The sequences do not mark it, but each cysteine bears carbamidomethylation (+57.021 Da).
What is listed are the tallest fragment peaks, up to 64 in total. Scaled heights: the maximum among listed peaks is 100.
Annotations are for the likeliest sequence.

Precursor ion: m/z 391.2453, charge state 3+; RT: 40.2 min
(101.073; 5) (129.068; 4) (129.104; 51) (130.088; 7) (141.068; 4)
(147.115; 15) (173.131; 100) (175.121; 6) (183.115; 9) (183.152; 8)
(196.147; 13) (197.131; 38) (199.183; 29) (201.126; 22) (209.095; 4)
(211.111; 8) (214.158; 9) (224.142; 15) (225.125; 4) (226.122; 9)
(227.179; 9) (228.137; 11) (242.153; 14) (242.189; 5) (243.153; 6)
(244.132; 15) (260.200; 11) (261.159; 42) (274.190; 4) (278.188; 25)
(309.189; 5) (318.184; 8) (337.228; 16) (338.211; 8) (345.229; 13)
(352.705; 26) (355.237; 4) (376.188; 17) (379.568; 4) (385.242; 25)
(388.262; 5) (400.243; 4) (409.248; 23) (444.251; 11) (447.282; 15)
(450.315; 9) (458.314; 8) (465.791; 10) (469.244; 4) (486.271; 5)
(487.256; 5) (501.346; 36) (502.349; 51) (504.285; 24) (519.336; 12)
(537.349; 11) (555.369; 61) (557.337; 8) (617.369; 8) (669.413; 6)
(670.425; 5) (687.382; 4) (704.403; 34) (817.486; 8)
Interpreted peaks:
ion	m/z
y1	147.115
y2	261.159
y3	376.188
y4	504.285
y5	617.369
y5 2+	309.189
y6	704.403
y6 2+	352.705
y7	817.486
y7 2+	409.248
y8 2+	465.791
b2	242.153
b3	355.237
y1-H2O	129.104
y1-NH3	130.088
y2-NH3	244.132
y4-H2O	486.271
y4-NH3	487.256
y6-NH3	687.382
y7-H2O 2+	400.243
b2-H2O	224.142
b2-NH3	225.125
b3-H2O	337.228
b3-NH3	338.211
b4-H2O	450.315
b5-H2O	537.349
b8-H2O 2+	447.282
a1	101.073
a2	214.158
precursor-H2O 3+	385.242
int(SIKD)	444.251
ID: QLLLSIKDNK [99%]
Mods: none | Monoisotopic mass: 1170.6972 Da | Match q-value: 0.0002 | Species: Carnobacterium divergens
Probable co-eluting peptide: INPIGLR, charge 2, m/z 391.75; its peaks: y1 175.121, b2 228.137, y3 345.229, y4 458.314, y5 555.369, y6 669.413

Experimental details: Experimental condition: material: bacterial cells; medium: meat simulation medium; time: exponential growth phase. Cleavage enzyme: trypsin. MS/MS on Q Exactive HF-X, fragmentation by HCD.